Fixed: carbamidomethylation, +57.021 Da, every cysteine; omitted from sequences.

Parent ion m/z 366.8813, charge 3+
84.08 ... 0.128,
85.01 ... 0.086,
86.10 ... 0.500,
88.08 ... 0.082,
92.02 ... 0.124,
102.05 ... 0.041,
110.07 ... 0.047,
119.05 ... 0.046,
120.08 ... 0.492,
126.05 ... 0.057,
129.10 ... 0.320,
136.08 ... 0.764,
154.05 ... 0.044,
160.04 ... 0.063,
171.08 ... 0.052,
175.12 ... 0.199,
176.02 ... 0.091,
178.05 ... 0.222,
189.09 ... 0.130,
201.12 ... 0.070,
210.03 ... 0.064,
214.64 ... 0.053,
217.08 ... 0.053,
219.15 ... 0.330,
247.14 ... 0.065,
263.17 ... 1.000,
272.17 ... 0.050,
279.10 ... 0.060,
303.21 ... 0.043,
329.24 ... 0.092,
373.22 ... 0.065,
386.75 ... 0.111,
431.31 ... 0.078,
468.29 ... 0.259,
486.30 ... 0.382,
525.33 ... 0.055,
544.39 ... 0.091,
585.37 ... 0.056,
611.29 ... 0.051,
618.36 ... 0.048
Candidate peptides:
#1 YYDILKKR | 99%
Modified residues: none; Precursor mass error: -1.1 ppm; Bonds covered: 7 of 7; Order not shown by the fragments: none
Explained peaks: y1 +R (175.12), y2 +K (303.21), y3 +K (431.31), y4 +L (544.39), y5(2+) +I (329.24), y6(2+) +D (386.75), y7(2+) +Y (468.29), imm K-17 (84.08), imm L/I (86.10), imm Y (136.08)

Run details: Species listed for the study: Homo sapiens and Mus musculus. The proteins had been digested by trypsin. Instrument for these spectra: Q Exactive.